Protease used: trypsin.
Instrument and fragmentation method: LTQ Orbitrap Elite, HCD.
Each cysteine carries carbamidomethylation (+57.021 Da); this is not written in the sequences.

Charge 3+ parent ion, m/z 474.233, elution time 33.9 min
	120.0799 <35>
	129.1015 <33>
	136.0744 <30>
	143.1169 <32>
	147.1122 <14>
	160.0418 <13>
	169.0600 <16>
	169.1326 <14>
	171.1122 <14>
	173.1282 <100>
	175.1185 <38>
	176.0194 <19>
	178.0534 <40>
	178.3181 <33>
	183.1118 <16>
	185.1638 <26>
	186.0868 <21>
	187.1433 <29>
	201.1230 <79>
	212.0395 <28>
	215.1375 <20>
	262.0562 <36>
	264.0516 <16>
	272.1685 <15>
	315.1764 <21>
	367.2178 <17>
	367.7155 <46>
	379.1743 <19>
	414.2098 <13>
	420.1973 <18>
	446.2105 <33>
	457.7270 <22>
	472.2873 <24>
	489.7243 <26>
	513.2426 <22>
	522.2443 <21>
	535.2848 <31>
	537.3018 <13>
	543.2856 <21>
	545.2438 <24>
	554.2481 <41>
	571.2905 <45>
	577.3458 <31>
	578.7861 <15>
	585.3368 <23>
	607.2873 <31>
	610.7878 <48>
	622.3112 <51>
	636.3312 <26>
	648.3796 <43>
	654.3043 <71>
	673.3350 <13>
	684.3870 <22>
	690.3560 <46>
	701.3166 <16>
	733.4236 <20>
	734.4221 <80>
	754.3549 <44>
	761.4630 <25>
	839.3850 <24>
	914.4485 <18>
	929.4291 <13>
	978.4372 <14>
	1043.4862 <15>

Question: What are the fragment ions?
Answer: 175.12 [y1 +R], 379.17 [y3 +GM(ox)], 607.29 [y5 +ID], 754.35 [y6 +F], 446.21 [y7^2 +H], 978.44 [y8 +S], 489.72 [y8^2], 554.25 [y9^2 +E], 610.79 [y10^2 +I], 654.30 [y11^2 +S], 201.12 [b2 +LS], 315.18 [y3-64], 543.29 [y5-64], 690.36 [y6-64], 414.21 [y7-64^2], 914.45 [y8-64], 457.73 [y8-64^2], 1043.49 [y9-64], 522.24 [y9-64^2], 545.24 [y9-18^2], 578.79 [y10-64^2], 183.11 [b2-18], 173.13 [a2], 513.24 [internal HFID], 120.08 [F immonium]

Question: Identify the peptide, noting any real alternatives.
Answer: LSIESHFIDGM(ox)R (prob. 0.99)